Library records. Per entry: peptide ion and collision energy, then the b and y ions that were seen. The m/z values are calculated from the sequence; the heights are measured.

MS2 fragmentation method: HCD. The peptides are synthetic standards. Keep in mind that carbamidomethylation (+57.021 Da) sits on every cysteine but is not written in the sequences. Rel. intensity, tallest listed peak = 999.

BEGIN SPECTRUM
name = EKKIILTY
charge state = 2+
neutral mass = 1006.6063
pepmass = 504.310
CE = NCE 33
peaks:
182.081 999 (y1)
258.145 30 (b2)
283.129 789 (y2)
386.240 60 (b3)
396.213 30 (y3)
413.773 20 (b7++)
499.324 110 (b4)
612.408 180 (b5)
725.492 170 (b6)
750.476 80 (y6)
826.540 90 (b7)
END SPECTRUM

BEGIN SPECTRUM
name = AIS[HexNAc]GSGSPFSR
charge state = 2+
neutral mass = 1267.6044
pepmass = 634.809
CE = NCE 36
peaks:
175.119 589 (y1)
185.128 889 (b2)
262.151 180 (y2)
409.219 60 (y3)
506.272 999 (y4)
593.304 230 (y5)
650.326 629 (y6)
737.358 390 (y7)
794.379 839 (y8)
1084.491 589 (y9)
END SPECTRUM

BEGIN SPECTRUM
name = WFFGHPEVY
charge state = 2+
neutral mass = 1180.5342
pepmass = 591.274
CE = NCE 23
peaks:
182.081 300 (y1)
281.150 100 (y2)
334.155 400 (b2)
451.203 60 (b7++)
481.223 50 (b3)
500.737 270 (b8++)
507.245 200 (y4)
644.304 20 (y5)
675.304 120 (b5)
701.325 160 (y6)
848.394 999 (y7)
901.399 120 (b7)
995.462 270 (y8)
1000.468 310 (b8)
END SPECTRUM

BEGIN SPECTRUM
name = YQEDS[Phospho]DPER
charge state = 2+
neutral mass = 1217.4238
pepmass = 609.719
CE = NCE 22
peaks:
175.119 130 (y1)
292.129 999 (b2)
401.214 400 (y3)
421.172 140 (b3)
516.241 160 (y4)
528.188 110 (y8++)
798.267 210 (y6)
818.224 160 (b6)
927.309 769 (y7)
END SPECTRUM

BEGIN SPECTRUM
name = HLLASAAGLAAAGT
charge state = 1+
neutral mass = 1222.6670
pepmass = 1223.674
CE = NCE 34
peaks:
251.150 999 (b2)
364.234 470 (b3)
435.271 470 (b4)
522.303 240 (b5)
593.341 340 (b6)
664.378 330 (b7)
721.399 639 (b8)
834.483 450 (b9)
905.520 390 (b10)
976.557 260 (b11)
1047.595 140 (b12)
1104.616 30 (b13)
END SPECTRUM